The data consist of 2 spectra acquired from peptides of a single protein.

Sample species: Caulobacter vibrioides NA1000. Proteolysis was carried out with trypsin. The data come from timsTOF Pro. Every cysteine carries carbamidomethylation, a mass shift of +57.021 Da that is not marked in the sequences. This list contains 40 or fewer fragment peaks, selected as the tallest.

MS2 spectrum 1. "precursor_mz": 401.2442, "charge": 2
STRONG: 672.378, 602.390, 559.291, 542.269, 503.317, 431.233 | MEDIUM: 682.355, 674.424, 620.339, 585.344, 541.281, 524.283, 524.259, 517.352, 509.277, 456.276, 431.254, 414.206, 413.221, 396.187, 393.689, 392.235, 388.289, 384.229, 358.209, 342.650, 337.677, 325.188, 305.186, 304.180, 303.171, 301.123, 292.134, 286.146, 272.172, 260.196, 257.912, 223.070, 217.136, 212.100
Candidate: QAVDKIK (95%)
Fragment matches:
503.317 y4+
602.390 y5+
388.289 y3+
524.283 b5-H2O+
396.187 b4-H2O+
414.206 b4+
392.235 prec-H2O++
260.196 y2+

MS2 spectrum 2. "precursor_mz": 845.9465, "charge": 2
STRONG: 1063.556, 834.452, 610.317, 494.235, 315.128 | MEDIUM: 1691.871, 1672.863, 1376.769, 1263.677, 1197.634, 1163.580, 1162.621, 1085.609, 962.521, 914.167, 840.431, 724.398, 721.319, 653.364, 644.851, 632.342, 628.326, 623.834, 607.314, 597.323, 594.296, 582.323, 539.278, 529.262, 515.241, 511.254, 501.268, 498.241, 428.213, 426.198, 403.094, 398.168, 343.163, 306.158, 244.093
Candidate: DQALTVTQNILTSMR (99%)
Fragment matches:
1063.556 y9+
315.128 b3+
610.317 b6-H2O+
834.452 y7+
494.235 y4+
428.213 b4+
1162.621 y10+
607.314 y5+
1263.677 y11+
1376.769 y12+
529.262 b5+
724.398 y13++
962.521 y8+
628.326 b6+
1197.634 b11+
623.834 y11-NH3++
511.254 b5-H2O+
632.342 y11++
244.093 b2+
501.268 a5+
306.158 y2+

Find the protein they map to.
Inositol ABC transporter, periplasmic inositol-binding protein IbpA (ibpA, A0A0H3C834).

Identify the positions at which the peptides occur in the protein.
DQALTVTQNILTSMR (206-220), QAVDKIK (290-296).

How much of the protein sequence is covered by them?
The peptides cover 22 of the 326 residues, i.e. 7%.